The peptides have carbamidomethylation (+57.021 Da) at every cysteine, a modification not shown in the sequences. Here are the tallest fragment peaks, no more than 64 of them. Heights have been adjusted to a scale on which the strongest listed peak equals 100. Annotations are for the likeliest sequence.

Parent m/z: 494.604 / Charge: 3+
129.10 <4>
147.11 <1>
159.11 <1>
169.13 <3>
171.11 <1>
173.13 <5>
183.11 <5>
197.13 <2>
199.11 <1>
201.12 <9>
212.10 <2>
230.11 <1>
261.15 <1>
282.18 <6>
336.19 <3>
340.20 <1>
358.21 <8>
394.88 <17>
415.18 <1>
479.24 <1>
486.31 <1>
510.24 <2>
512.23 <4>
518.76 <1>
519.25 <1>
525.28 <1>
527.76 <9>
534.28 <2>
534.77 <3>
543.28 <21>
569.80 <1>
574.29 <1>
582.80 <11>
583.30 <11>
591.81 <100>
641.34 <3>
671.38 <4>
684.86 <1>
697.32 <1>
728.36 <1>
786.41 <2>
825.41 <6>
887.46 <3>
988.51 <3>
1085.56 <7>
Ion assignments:
m/z 147.11: y1
m/z 261.15: y2
m/z 358.21: y3
m/z 671.38: y6
m/z 336.19: y6(2+)
m/z 786.41: y7
m/z 887.46: y8
m/z 988.51: y9
m/z 1085.56: y10
m/z 543.28: y10(2+)
m/z 591.81: y11(2+)
m/z 394.88: y11(3+)
m/z 641.34: y12(2+)
m/z 684.86: y13(2+)
m/z 201.12: b2
m/z 129.10: y1-H2O
m/z 340.20: y3-H2O
m/z 534.28: y10-H2O(2+)
m/z 534.77: y10-NH3(2+)
m/z 582.80: y11-H2O(2+)
m/z 183.11: b2-H2O
m/z 282.18: b3-H2O
m/z 173.13: a2
m/z 169.13: VP-CO internal
m/z 171.11: PT-CO internal
m/z 197.13: VP internal
m/z 199.11: PT internal
m/z 212.10: PN internal
m/z 512.23: PPTTD internal
m/z 583.30: y11-H2O(2+) iso1
Match: ISVPPTTDGQKPNK (confidence 99%)
Mods: none; Calculated monoisotopic mass: 1480.7886 Da; Matched intensity: 89%; Source protein: Ras-related protein Rab-11B (RAB11B, Q15907); Location: 198-211; Protein's organism: Homo sapiens

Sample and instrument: Sample source (organism): Homo sapiens. MS/MS fragmentation: HCD.